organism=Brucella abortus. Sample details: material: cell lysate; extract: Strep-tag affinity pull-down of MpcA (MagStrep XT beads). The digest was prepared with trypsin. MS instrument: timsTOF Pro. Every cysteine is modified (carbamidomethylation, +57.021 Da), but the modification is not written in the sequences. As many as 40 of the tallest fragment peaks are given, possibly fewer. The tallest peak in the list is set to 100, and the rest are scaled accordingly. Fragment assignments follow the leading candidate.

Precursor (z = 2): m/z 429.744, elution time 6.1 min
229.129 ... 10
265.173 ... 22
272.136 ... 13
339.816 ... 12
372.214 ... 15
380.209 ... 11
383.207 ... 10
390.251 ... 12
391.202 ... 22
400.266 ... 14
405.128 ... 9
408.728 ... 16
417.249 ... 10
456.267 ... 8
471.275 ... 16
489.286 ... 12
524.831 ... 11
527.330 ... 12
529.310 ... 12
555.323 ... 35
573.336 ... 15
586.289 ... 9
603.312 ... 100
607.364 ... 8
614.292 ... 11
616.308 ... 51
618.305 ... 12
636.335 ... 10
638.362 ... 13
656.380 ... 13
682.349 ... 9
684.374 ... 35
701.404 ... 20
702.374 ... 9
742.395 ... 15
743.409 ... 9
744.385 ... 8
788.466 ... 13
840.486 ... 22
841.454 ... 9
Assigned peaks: y3 (417.249), y5 (603.312), y6 2+ (380.209), b5 (555.323), b6 (684.374), y5-NH3 (586.289), y6-NH3 (742.395), a5 (527.330), a6 (656.380)
Candidate: VRDAIER [firm, 98%]
Elemental formula: C35H63N13O12
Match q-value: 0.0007
Source protein: Argininosuccinate lyase (argH, Q57AS3)